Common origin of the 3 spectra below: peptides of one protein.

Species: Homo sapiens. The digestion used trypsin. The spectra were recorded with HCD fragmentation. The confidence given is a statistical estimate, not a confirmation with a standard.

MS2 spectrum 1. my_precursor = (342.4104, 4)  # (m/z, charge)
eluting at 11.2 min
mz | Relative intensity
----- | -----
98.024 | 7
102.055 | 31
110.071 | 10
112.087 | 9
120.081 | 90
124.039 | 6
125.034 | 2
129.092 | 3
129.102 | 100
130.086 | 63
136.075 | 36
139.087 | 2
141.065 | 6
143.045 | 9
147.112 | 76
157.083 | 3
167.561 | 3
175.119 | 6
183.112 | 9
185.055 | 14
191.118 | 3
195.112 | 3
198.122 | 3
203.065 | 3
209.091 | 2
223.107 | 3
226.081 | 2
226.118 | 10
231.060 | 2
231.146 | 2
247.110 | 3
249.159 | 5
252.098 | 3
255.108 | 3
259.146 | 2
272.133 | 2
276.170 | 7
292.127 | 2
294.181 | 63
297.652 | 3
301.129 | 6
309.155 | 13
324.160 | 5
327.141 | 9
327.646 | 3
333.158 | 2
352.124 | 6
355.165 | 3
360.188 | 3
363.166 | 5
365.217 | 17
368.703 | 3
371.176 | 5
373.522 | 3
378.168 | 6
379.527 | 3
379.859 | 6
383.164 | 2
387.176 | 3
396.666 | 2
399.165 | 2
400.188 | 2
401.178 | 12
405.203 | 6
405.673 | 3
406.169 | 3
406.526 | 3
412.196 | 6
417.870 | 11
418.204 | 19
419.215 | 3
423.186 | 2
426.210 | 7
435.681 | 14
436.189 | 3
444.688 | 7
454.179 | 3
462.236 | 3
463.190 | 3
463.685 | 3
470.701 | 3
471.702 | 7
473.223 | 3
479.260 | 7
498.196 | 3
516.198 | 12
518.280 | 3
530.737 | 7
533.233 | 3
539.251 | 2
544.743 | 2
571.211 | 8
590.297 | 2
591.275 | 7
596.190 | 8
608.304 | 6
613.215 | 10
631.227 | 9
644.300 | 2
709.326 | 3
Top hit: DDREDKENAFK [0.99]
Peak annotations: y1 147.112; y2 294.181; y3 365.217; y3++ 183.112; y4 479.260; y5 608.304; y6++ 368.703; y7++ 426.210; y9+++ 379.527; y10+++ 417.870; b2 231.060; b4 516.198; b5 631.227; b7++ 444.688; y1-H2O 129.102; y1-NH3 130.086; y2-H2O 276.170; y4-NH3 462.236; y5-H2O 590.297; y5-NH3 591.275; y6-NH3++ 360.188; b4-H2O 498.196; b5-H2O 613.215; b7-H2O++ 435.681; a2 203.065; internal DR 272.133; internal DRE-H2O 383.164; internal DRE 401.178; imm E 102.055; imm R-NH3 112.087; imm F 120.081

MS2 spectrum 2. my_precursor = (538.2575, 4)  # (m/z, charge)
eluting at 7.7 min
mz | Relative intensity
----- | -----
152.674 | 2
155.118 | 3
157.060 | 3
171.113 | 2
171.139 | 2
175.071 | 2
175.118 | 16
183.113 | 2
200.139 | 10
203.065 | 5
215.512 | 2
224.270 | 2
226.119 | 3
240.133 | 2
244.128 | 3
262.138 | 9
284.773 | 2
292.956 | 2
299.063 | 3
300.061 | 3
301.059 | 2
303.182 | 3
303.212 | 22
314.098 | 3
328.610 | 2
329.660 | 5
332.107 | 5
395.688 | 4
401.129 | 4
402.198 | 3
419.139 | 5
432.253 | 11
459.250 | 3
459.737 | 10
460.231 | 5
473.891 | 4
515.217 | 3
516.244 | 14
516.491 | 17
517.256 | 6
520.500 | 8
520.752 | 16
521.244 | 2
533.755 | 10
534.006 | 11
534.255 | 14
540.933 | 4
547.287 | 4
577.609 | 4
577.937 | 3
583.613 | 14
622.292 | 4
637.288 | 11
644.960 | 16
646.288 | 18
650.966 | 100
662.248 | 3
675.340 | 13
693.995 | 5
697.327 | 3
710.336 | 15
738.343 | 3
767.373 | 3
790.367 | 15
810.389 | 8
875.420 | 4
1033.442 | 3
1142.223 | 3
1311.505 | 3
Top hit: AKSDESIKEEDKDQDEKR [0.90]
Peak annotations: y1 175.118; y2 303.212; y3 432.253; y4 547.287; y5 675.340; y6 790.367; y6++ 395.688; y7++ 459.737; y8++ 517.256; y10++ 646.288; y11++ 710.336; y11+++ 473.891; y13++ 810.389; y14+++ 583.613; y16+++ 650.966; y17++++ 520.500; b2 200.139; b4 402.198; b13++ 738.343; y5-NH3++ 329.660; y10-H2O++ 637.288; b2-NH3 183.113; parent-H2O++++ 533.755; parent-NH3++++ 534.006; internal SD-CO 175.071; internal SD 203.065; internal DK 244.128; internal SDE-H2O 314.098; internal SDE 332.107; internal SDES 419.139; y17++++ isotope 520.752; parent-NH3++++ isotope 534.255

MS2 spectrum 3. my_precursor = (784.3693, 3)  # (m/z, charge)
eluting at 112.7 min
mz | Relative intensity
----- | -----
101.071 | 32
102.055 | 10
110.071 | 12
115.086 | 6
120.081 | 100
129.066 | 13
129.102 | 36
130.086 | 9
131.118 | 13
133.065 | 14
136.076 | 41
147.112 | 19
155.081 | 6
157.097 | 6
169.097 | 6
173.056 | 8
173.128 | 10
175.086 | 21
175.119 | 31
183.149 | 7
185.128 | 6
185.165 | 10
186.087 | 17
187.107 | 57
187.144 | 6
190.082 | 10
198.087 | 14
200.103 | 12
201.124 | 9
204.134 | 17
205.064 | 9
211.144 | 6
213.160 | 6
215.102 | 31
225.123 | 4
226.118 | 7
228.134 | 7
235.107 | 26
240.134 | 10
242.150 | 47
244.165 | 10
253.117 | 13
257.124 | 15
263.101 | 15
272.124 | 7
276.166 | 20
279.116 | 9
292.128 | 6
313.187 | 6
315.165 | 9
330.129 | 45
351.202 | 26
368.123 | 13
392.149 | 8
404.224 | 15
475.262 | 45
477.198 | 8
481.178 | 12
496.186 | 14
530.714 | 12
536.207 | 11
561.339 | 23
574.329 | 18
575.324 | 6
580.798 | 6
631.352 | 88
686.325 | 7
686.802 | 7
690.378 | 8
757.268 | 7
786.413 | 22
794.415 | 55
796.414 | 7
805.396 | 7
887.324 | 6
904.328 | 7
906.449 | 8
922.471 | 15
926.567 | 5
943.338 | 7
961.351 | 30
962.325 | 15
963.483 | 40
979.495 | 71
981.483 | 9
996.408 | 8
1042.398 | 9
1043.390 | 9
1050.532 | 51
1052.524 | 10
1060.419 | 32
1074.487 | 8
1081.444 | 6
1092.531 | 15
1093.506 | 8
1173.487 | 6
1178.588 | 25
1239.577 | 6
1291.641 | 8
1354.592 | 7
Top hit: M[Oxidation]GYQC[Carbamidomethyl]TFGVLQAGQYGVAQTR [0.99]
Peak annotations: y1 175.119; y2 276.166; y3 404.224; y4 475.262; y5 574.329; y6 631.352; y7 794.415; y8 922.471; y9 979.495; y10 1050.532; y11 1178.588; b2 205.064; b3 368.123; b4 496.186; b6 757.268; b7 904.328; b8 961.351; b9 1060.419; y11-H2O++ 580.798; b8-H2O 943.338; b9-NH3 1043.390; b12-H2O 1354.592; internal AG 129.066; internal GV-CO 129.102; internal GV 157.097; internal VL-CO 185.165; internal GQ 186.087; internal QA 200.103; internal VL 213.160; internal GVA 228.134; internal LQ 242.150; internal QAG 257.124; internal YQ 292.128; internal LQA 313.187; imm Q 101.071; imm F 120.081; imm Y 136.076

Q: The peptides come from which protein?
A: DNA (cytosine-5)-methyltransferase 1 (DNMT1, P26358).